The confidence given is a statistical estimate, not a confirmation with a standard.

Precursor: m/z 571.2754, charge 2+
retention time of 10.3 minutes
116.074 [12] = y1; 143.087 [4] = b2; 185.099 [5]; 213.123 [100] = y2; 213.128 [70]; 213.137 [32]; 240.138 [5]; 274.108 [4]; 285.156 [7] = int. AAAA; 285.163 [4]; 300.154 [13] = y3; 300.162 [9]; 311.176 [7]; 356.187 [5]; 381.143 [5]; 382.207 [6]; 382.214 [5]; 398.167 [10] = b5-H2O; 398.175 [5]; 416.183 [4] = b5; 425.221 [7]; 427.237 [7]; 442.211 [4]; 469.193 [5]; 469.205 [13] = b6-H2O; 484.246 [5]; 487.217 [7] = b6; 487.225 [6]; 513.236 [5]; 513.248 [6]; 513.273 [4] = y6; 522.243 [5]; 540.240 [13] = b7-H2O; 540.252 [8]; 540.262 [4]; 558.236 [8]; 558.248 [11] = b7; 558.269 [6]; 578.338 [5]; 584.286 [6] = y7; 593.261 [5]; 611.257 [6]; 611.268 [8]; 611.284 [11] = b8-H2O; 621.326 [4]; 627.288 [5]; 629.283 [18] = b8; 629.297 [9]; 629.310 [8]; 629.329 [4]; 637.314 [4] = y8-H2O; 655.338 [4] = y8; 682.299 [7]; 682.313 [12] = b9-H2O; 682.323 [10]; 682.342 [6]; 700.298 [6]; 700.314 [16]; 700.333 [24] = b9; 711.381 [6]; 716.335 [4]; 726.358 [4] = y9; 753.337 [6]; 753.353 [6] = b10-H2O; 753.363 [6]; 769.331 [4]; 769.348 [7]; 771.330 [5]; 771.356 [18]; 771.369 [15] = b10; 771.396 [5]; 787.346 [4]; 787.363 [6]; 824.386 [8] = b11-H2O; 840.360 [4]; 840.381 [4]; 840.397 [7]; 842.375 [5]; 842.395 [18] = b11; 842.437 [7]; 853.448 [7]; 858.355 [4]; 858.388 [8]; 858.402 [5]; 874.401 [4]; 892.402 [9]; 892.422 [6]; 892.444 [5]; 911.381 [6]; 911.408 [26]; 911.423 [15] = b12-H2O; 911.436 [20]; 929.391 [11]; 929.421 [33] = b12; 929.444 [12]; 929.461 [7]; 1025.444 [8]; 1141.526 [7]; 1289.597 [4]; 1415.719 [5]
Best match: AASEGAAAAAASPP
Estimated probability: 99%
Mass error: -4.3 ppm
Share of listed intensity explained: 39%
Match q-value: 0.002
Protein's organism: Homo sapiens
Precursor neutral mass: 1140.536 Da
Order not shown by the fragments: S3-G5

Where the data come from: Source organism: Homo sapiens. HLA-DQ affinity purification with SPVL3 antibody from cell pellets, acid elution, offline C18 RP-HPLC fractionation at pH 2 (2-min fractions), with iRT peptides added; nanoLC C18 gradient, TripleTOF 5600, positive mode IDA with CID. Experimental condition: run type: fraction series; strain: IHW09090; material: HLA-homozygous B lymphoblastoid cells; medium: RPMI with 15% fetal bovine serum and sodium pyruvate; extract: HLA-DQ-bound peptides (SPVL3 antibody affinity eluate); fraction: RP-HPLC fraction 15. No protease was used to prepare these peptides. Tandem mass spectra were obtained on TripleTOF 5600.